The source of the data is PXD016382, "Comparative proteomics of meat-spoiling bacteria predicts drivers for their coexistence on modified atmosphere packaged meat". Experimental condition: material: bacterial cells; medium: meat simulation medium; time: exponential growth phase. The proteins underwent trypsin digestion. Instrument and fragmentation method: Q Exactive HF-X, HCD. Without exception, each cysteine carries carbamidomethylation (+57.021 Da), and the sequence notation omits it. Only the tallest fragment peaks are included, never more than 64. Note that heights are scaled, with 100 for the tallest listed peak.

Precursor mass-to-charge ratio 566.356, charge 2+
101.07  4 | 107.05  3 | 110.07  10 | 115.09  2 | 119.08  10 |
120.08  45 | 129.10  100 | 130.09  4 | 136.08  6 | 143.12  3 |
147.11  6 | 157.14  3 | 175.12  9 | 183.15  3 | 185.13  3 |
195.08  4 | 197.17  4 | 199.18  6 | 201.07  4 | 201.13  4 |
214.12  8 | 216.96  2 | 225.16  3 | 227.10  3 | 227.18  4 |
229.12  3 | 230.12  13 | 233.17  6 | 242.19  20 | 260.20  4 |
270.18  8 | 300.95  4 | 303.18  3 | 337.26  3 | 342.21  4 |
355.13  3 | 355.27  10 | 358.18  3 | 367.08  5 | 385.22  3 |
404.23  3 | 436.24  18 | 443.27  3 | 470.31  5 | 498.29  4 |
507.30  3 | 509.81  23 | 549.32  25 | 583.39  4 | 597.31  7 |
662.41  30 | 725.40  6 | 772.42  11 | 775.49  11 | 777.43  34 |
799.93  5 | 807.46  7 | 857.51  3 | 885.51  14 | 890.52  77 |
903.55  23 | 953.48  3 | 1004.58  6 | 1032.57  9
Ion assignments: 890.52 [y8] | 120.08 [Imm-F] | 777.43 [y7] | 662.41 [y6] | 549.32 [y5] | 509.81 [y9²⁺] | 242.19 [b2] | 436.24 [y4] | 355.27 [b3] | 175.12 [y1] | 199.18 [internal LI-CO] | 201.13 [internal LD-CO] | 342.21 [internal LDL] | 583.39 [b5] | 227.18 [internal LI] | 337.26 [b3-H2O] | 225.16 [b2-NH3] | 229.12 [internal LD]
Possible sequences: {"LKLDLIGGFR": "99%"}
Mods: none
Formula: C53H90N14O13
Intensity explained: 48%
Backbone bonds with an ion: 7 of 9
Protein: M42 family metallopeptidase (RAK27_07515, A0AAW9K5J0)
Taxon: Carnobacterium maltaromaticum
Measured neutral mass: 1130.697 Da
Residues the ladder does not order: G7-F9